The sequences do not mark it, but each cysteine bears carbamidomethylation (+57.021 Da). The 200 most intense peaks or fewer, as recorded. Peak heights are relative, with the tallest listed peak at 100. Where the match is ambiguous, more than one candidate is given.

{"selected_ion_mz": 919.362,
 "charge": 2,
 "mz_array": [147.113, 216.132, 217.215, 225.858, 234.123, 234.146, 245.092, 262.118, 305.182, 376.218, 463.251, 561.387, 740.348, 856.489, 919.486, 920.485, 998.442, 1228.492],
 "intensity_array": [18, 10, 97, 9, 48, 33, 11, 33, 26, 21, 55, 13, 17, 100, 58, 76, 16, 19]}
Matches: {"NFSNM[Oxidation]DDEENYSAASK": "secure, 99%"}
Formula: C74H108N20O33S
Calculated monoisotopic mass: 1836.7108 Da
Explained intensity: 46%
Cleavages seen: 9 of 15
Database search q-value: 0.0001
Species: Homo sapiens
Fragment matches: 147.11 y1+, 234.15 y2+, 305.18 y3+, 376.22 y4+, 463.25 y5+, 740.35 y7+, 998.44 y9+, 1228.49 y11+, 262.12 b2+, 216.13 y2-H2O+, 245.09 b2-NH3+, 234.12 a2+

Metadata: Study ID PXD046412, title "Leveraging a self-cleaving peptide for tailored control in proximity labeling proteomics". The sample was obtained from Homo sapiens. Experimental condition: material: cells; extract: streptavidin pull-down of biotinylated proteins. Enzymatic digestion was performed using trypsin. The instrument was Q Exactive HF. Multiply charged fragments may be listed at their singly charged m/z, since the data were charge-deconvoluted.